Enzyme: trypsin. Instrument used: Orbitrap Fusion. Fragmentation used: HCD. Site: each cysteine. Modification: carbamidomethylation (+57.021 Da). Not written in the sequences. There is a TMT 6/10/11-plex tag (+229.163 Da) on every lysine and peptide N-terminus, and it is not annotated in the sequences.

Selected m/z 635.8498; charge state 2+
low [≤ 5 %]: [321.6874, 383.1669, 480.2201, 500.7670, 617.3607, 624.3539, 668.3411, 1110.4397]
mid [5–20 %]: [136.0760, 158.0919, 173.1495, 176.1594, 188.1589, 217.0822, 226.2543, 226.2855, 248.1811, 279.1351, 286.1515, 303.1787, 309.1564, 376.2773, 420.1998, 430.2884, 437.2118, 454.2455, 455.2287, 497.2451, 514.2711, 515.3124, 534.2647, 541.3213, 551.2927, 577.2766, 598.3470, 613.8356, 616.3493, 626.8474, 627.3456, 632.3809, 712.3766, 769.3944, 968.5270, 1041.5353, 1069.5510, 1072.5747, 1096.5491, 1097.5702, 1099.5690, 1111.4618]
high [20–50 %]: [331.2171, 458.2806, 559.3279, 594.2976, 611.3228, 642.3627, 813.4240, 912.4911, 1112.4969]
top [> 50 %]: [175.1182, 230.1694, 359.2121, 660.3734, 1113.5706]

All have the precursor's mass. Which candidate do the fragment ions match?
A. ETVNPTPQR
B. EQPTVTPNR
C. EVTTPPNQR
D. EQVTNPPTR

It's C: EVTTPPNQR.

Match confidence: 99%
Annotation: y1-NH3 158.09 | y1 175.12 | tag ion 230.17 | y2-NH3 286.15 | y2 303.18 | int(PPN) 309.16 | a1 331.22 | b1 359.21 | a2 430.29 | int(PPNQ) 437.21 | b2 458.28 | y4-NH3 497.25 | y4 514.27 | b3-H2O 541.32 | b3 559.33 | y5-NH3 594.30 | y5 611.32 | precursor-H2O^2+ 626.85 | precursor-NH3^2+ 627.35 | a4 632.38 | b4-H2O 642.36 | b4 660.37 | y6 712.38 | y7 813.42 | y8 912.49 | b7 968.53